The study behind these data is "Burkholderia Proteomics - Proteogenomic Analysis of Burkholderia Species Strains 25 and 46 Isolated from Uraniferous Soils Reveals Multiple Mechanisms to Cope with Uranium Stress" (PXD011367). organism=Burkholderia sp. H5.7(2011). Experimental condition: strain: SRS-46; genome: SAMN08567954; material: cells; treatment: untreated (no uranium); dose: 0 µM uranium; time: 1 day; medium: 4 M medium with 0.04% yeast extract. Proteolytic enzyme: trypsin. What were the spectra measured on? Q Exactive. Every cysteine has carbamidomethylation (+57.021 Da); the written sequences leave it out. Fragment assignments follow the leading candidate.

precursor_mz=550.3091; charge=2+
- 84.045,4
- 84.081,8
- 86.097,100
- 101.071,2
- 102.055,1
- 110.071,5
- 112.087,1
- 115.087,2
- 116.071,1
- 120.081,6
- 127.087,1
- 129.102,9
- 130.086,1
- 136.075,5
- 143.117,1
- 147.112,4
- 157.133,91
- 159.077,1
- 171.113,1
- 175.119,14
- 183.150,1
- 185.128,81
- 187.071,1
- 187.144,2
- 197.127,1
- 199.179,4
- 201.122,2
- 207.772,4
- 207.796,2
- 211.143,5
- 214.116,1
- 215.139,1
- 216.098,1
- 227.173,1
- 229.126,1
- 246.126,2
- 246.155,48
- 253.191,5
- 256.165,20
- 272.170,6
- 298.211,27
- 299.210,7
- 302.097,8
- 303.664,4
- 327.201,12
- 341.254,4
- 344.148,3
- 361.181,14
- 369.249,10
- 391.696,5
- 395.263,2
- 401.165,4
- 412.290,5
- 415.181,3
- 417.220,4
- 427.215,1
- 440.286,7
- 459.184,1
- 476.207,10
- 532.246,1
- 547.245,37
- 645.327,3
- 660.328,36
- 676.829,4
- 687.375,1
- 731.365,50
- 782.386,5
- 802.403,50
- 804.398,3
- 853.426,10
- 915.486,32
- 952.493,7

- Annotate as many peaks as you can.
  y(1) at 175.119, y(2) at 246.155, y(3) at 361.181, y(4) at 476.207, y(5) at 547.245, y(6) at 660.328, y(7) at 731.365, y(8) at 802.403, y(9) at 915.486, b(2) at 185.128, b(3) at 298.211, b(4) at 369.249, b(5) at 440.286, y(2)-NH3 at 229.126, y(4)-NH3 at 459.184, a(2) at 157.133, a(4) at 341.254, a(5) at 412.290, AD-CO internal at 159.077, AD internal at 187.071, IL-CO internal at 199.179, IL internal at 227.173, LAA internal at 256.165, ADD internal at 302.097, AALA internal at 327.201, LADD internal at 415.181, immonium L/I at 86.097, immonium R-NH3 at 112.087

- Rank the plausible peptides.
  1. AILAALADDAR (0.99)
Another precursor seems to contribute: ALIDDAVVAHIDNQR [z=3] - y(3) at 417.220, y(4) at 532.246, y(5) at 645.327, y(6) at 782.386, y(7) at 853.426, y(8) at 952.493